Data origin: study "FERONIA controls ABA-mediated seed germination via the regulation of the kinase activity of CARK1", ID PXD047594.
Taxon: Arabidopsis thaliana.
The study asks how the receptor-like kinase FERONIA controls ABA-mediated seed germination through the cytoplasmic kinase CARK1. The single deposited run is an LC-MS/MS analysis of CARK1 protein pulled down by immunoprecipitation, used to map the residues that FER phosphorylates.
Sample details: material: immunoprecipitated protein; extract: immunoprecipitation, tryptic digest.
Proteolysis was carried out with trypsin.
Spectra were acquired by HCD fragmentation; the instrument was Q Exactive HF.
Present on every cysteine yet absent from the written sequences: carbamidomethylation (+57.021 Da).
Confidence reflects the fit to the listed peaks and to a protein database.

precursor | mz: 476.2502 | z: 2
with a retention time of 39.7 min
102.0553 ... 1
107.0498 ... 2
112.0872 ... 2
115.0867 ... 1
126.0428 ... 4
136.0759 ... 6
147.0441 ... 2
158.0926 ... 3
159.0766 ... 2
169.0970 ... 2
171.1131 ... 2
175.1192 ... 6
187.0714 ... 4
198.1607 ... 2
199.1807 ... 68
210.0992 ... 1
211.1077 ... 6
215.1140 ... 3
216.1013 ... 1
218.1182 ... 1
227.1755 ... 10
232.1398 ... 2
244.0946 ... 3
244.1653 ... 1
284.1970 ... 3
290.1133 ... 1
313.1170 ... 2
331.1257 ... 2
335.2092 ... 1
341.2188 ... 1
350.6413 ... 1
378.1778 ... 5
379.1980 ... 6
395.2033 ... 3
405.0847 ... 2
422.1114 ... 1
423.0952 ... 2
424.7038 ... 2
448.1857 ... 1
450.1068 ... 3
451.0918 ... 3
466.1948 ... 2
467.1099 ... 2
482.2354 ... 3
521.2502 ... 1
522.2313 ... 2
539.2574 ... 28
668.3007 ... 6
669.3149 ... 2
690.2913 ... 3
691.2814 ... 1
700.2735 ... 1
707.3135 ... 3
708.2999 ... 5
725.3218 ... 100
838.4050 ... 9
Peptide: LIGEGSYGR
How sure: confident
PTMs: none
Formula: C41H66N12O14
Precursor error: +3.9 ppm
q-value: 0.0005
Precursor neutral mass: 950.486 Da
Termini: one end was not made by the enzyme
Peak identities: 102.0553 imm E, 112.0872 imm R-NH3, 136.0759 imm Y, 158.0926 y1-NH3, 159.0766 int. GE-CO, 171.1131 int. IG, 175.1192 y1, 187.0714 int. GE, 199.1807 a2, 215.1140 y2-NH3, 227.1755 b2, 232.1398 y2, 244.0946 int. GEG, 284.1970 b3, 331.1257 int. GEGS, 378.1778 y3-NH3, 395.2033 y3, 482.2354 y4, 521.2502 y5-H2O, 522.2313 y5-NH3, 539.2574 y5, 668.3007 y6, 707.3135 y7-H2O, 708.2999 y7-NH3, 725.3218 y7, 838.4050 y8